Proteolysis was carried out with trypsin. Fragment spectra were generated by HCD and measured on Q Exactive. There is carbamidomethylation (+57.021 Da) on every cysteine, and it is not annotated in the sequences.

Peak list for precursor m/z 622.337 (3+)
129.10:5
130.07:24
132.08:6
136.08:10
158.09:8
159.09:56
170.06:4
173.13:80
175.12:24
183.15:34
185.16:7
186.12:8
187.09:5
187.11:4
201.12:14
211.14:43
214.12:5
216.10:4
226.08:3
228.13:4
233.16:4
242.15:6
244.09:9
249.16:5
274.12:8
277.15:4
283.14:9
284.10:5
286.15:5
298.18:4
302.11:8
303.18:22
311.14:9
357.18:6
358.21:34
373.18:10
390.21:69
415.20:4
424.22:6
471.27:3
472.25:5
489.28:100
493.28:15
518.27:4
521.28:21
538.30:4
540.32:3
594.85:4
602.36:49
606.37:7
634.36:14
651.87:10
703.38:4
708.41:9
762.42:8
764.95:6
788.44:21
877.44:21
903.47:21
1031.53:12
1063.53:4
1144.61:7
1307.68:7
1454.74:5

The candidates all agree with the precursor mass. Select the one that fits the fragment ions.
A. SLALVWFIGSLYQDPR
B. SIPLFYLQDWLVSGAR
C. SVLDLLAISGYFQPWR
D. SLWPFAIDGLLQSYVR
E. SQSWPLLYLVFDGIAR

B, SIPLFYLQDWLVSGAR. b and y ions matched to peaks: 2 for A, 13 for B, 2 for C, 2 for D and 2 for E.

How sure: 99%
Fragment annotation: 136.08: Y immonium, 158.09: y1-NH3, 159.09: W immonium, 173.13: a2, 175.12: y1, 183.15: int. IP-CO, 187.11: int. VS, 201.12: b2, 211.14: int. IP, 216.10: int. SGA, 242.15: int. LQ, 244.09: int. QD, 249.16: int. YL-CO, 274.12: int. DW-CO, 277.15: int. YL, 283.14: int. FY-CO, 286.15: y3-NH3, 298.18: b3, 302.11: int. DW, 303.18: y3, 311.14: int. FY, 357.18: int. LQD, 358.21: int. PLF, 373.18: y4-NH3, 390.21: y4, 415.20: int. DWL, 424.22: int. LFY, 471.27: y5-H2O, 472.25: y5-NH3, 489.28: y5, 521.28: int. PLFY, 540.32: b5-H2O, 602.36: y6, 634.36: int. PLFYL, 703.38: b6-H2O, 762.42: int. PLFYLQ, 788.44: y7, 903.47: y8, 1031.53: y9, 1144.61: y10, 1307.68: y11, 1454.74: y12